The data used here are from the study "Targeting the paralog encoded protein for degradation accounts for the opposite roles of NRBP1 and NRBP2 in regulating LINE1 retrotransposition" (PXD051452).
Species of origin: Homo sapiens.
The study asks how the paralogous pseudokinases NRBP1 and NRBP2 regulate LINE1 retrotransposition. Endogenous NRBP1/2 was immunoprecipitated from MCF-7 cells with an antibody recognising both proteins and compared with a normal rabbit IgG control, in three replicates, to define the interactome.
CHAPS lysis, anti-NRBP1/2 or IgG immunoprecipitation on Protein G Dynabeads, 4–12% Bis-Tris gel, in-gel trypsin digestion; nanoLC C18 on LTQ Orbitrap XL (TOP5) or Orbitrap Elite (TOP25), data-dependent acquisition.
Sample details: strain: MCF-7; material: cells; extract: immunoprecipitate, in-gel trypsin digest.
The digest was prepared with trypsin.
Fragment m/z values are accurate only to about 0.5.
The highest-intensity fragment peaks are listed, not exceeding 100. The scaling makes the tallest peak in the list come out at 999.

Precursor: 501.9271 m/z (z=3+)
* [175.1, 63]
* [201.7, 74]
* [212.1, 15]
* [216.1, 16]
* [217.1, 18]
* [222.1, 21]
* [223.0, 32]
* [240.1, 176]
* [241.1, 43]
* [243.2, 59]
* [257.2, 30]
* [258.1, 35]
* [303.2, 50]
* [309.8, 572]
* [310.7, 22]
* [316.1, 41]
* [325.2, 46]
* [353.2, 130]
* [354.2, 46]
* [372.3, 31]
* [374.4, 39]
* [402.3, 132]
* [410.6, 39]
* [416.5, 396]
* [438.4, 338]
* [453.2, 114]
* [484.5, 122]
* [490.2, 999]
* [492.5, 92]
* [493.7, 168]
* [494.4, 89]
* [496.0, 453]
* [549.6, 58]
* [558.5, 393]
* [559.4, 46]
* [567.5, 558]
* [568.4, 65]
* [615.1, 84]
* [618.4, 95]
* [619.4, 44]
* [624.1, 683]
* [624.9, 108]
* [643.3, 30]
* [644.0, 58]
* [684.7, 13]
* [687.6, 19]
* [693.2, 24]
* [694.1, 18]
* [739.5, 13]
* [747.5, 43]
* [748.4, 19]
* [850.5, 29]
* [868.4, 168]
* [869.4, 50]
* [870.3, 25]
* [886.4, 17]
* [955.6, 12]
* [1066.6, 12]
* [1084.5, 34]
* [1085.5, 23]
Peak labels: 624.1: y(10)^2, 309.8: y(5)^2, 567.5: y(9)^2, 496.0: precursor-H2O^3, 416.5: y(10)^3, 558.5: y(9)-H2O^2, 438.4: y(7)^2, 240.1: b(2)-H2O, 493.7: y(8)-H2O^2, 868.4: b(7)-H2O, 402.3: y(3), 353.2: b(3)-H2O, 453.2: y(11)-H2O^3, 618.4: y(5), 615.1: y(10)-H2O^2, 201.7: y(3)^2, 175.1: y(1), 869.4: b(7)-H2O iso1, 303.2: y(2), 619.4: y(5) iso1, 747.5: y(6), 374.4: y(6)^2, 258.1: b(2), 1084.5: b(9)-H2O, 748.4: y(6) iso1, 886.4: b(7)
Proposed sequence: EQLEEKESEVKR
Reliability: firm
Also possible: none in contention
Modifications: none
Monoisotopic mass: 1502.7577 Da
Error: +1.2 ppm
Protein match: Liprin-beta-1 (PPFIBP1, Q86W92)
Residues: 271-282
Organism: Homo sapiens
Order taken from the database: E1-Q2, S8-E9